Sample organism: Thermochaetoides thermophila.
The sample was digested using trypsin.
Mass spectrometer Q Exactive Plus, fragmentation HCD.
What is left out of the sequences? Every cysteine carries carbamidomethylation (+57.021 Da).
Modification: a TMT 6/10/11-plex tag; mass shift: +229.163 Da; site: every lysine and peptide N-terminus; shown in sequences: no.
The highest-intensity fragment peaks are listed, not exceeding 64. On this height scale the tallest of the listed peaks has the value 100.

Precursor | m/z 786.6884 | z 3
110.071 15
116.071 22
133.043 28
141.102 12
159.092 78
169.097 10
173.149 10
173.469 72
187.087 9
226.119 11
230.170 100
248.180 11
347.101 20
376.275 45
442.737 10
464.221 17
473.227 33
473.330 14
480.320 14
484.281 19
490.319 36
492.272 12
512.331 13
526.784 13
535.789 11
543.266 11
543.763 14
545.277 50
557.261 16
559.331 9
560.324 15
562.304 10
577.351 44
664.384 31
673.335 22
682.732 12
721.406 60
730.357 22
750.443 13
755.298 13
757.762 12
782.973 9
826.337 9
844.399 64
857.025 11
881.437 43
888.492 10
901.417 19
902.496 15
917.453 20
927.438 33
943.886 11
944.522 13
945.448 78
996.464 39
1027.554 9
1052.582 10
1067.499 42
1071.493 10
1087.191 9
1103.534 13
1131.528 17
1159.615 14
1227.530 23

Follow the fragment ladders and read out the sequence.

Since the precursor at m/z 786.6884 has charge 3+, its neutral mass is 2357.043 Da.

Start at 19.018 (water plus a proton) and follow the y series from the C-terminus:
y1 376.275: +357.257 = K(+229.16)
y2 490.319: +114.044 = N
y3 577.351: +87.032 = S
y4 664.384: +87.033 = S
y5 721.406: +57.022 = G
y6 881.437: +160.031 = C(+57.02)
y7 996.464: +115.027 = D
y8 1067.499: +71.035 = A
y9 1227.530: +160.031 = C(+57.02)
End of the y ladder to MH+: 1130.52 = unidentified residues

With a proton (1.007) as the starting point, the b ladder from the N-terminus reads:
b 545.277: +544.270 = a gap that may be E + W, after taking off the terminal +229.16 (this step gives no order)
b 673.335: +128.058 = Q
b 730.357: +57.022 = G
b 844.399: +114.042 = N
b 945.448: +101.049 = T
b 1131.528: +186.080 = W

Combined: [544.270]QGNTWCADCGSSNK. These steps give only the mass of each gap.

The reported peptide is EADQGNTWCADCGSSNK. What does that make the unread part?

544.270 = [TMT6plex]-EAD (calculated 544.270)
Its calculated mass is 2357.042 Da, and the precursor gives 2357.043.

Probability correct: 99%
What each peak is: Imm-C(cam) 133.04, Imm-W 159.09, intact tag 230.17, internal-CAD 347.10, y1 376.28, y2 490.32, b3 545.28, y3-NH3 560.32, y3 577.35, y4 664.38, b4 673.34, y5 721.41, b5 730.36, b6 844.40, y6 881.44, a7 917.45, b7-H2O 927.44, b7 945.45, y7 996.46, y8 1067.50, a8 1103.53, b8 1131.53, y9 1227.53